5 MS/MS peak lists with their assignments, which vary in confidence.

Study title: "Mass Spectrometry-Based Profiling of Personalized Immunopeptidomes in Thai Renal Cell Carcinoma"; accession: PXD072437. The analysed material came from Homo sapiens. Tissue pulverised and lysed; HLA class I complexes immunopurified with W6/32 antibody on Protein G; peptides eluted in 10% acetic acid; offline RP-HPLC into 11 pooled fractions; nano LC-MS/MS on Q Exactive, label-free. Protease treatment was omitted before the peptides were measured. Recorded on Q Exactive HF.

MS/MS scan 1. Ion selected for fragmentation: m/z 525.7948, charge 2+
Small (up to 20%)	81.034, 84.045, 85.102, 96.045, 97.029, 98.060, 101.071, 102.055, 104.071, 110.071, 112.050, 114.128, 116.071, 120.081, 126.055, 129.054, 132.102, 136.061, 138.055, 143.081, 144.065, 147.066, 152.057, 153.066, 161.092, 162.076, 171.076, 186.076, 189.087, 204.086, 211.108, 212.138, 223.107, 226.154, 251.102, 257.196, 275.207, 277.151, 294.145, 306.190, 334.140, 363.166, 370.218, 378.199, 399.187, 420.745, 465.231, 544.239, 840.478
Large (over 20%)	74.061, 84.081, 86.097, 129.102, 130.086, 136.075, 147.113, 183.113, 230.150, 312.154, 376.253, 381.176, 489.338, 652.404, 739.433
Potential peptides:
- [Gln->pyro-Glu]-QVTSYLTKK [0.99]
Fragment assignments: 129.102 y1-H2O, 74.061 immonium T, 84.081 immonium K-NH3, 183.113 a2, 136.075 immonium Y, 652.404 y5, 489.338 y4, 739.433 y6, 376.253 y3, 86.097 immonium L/I, 147.113 y1, 230.150 internal-TK, 312.154 b3, 130.086 y1-NH3, 381.176 b4-H2O, 84.045 a1, 161.092 internal-TS-CO, 840.478 y7, 275.207 y2, 420.745 y7^2+, 251.102 internal-SY, 189.087 internal-TS, 211.108 b2, 223.107 internal-SY-CO, 101.071 immonium Q, 399.187 b4, 212.138 internal-TK-H2O, 465.231 internal-TSYL, 544.239 b5-H2O, 370.218 y6^2+, 257.196 y2-H2O, 171.076 internal-TS-H2O, 294.145 b3-H2O, 378.199 internal-YLT

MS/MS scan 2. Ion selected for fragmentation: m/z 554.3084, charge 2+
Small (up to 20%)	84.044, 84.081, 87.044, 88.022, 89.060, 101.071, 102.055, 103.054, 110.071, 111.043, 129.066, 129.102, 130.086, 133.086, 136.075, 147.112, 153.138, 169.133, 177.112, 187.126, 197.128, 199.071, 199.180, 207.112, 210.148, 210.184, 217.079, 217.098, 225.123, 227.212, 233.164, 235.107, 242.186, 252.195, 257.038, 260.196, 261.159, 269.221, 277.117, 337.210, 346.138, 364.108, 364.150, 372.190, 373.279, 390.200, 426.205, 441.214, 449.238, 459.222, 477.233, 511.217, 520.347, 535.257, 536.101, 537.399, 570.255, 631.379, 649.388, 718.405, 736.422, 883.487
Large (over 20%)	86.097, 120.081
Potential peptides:
- [Gln->pyro-Glu]-QIFSEFLLK [0.99]
Fragment assignments: 120.081 immonium F, 86.097 immonium L/I, 129.102 y1-H2O, 197.128 a2, 736.422 y6, 84.081 immonium K-NH3, 364.150 internal-FSE, 147.112 y1, 260.196 y2, 207.112 b2-H2O, 130.086 y1-NH3, 520.347 y4, 84.044 a1, 649.388 y5, 217.079 internal-SE, 477.233 internal-IFSE, 373.279 y3, 261.159 internal-IF, 346.138 internal-FSE-H2O, 235.107 internal-FS, 199.071 internal-SE-H2O, 372.190 b3, 570.255 b5-H2O, 459.222 b4, 217.098 internal-FS-H2O, 883.487 y7, 277.117 internal-EF, 441.214 b4-H2O, 102.055 immonium E, 233.164 internal-IF-CO, 511.217 internal-FSEF, 242.186 y2-H2O, 390.200 internal-EFL, 225.123 b2, 631.379 y5-H2O, 718.405 y6-H2O, 101.071 immonium Q

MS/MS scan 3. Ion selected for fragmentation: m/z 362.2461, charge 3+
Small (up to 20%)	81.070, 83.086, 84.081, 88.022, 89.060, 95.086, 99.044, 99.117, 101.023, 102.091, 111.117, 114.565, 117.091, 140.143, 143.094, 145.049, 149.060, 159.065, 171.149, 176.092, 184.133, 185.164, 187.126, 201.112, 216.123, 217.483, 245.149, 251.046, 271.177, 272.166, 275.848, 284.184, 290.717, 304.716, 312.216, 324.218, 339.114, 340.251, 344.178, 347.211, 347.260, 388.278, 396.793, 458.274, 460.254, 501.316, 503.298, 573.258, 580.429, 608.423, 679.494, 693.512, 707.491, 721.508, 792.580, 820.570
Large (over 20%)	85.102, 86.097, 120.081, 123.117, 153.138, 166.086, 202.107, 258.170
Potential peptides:
- KRLPLLVVF [0.90]
Fragment assignments: 120.081 immonium F, 166.086 y1, 86.097 immonium L/I, 721.508 b6, 792.580 a7, 820.570 b7, 693.512 a6, 84.081 immonium K-NH3, 608.423 b5, 304.716 b5^2+, 580.429 a5

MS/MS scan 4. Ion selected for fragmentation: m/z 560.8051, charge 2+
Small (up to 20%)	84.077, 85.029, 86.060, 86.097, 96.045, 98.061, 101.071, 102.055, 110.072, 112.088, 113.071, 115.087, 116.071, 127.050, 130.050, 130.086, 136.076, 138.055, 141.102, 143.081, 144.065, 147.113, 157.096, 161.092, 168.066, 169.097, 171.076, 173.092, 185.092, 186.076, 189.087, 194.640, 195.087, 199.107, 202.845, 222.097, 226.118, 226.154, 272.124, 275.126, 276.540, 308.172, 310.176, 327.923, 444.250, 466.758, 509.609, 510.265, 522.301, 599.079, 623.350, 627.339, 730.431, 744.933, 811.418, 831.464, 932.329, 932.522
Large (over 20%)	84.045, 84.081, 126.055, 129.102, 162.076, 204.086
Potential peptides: unknown

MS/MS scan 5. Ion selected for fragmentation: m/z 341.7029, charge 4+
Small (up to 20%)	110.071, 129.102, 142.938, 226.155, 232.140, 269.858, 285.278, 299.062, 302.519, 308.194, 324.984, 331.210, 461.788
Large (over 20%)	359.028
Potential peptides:
- PKTDHRLGKVGR [0.80]
Fragment assignments: 308.194 y8^3+, 461.788 y8^2+, 110.071 immonium H, 232.140 y2, 331.210 y3, 226.155 b2